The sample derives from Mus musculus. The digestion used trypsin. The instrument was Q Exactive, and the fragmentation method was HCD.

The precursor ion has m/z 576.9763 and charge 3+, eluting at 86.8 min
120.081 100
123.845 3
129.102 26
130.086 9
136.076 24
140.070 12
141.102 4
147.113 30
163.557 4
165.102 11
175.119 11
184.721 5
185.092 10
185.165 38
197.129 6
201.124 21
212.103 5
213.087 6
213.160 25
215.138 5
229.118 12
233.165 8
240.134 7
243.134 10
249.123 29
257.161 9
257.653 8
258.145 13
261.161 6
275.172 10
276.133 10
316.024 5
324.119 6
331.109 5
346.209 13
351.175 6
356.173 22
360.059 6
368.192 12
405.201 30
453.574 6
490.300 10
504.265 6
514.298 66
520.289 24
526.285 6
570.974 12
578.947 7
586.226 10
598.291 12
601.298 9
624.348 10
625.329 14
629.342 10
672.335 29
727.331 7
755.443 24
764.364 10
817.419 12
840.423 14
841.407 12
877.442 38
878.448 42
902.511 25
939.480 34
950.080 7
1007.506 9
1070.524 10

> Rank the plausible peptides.
QTELFAHFIQPAAQK
Assignment confidence: firm
Other contenders: none

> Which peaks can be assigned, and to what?
| m/z | ion |
|---|---|
| 120.08 | immonium F |
| 129.10 | y1-H2O+ |
| 130.09 | y1-NH3+ |
| 147.11 | y1+ |
| 212.10 | b2-H2O+ |
| 213.09 | b2-NH3+ |
| 215.14 | EL-CO internal |
| 233.17 | LF-CO internal |
| 240.13 | PAA internal |
| 243.13 | EL internal |
| 257.16 | y2-H2O+ |
| 257.65 | y5++ |
| 258.15 | y2-NH3+ |
| 261.16 | LF internal |
| 275.17 | y2+ |
| 346.21 | y3+ |
| 356.17 | FAH internal |
| 368.19 | QPAA internal |
| 405.20 | b7-H2O++ |
| 514.30 | y5+ |
| 520.29 | y9++ |
| 570.97 | p-H2O+++ |
| 601.30 | b5-H2O+ |
| 625.33 | y6-NH3+ |
| 629.34 | y11++ |
| 672.34 | b6-H2O+ |
| 755.44 | y7+ |
| 902.51 | y8+ |
| 1070.52 | b9-NH3+ |

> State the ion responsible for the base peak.
It is immonium F at m/z 120.081: the immonium ion of phenylalanine.

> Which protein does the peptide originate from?
SWI/SNF-related matrix-associated actin-dependent regulator of chromatin subfamily A member 5 (Smarca5, Q91ZW3), residues 97 to 111.

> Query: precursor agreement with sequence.
Calculated m/z 576.9738 implies an error of +4.4 ppm.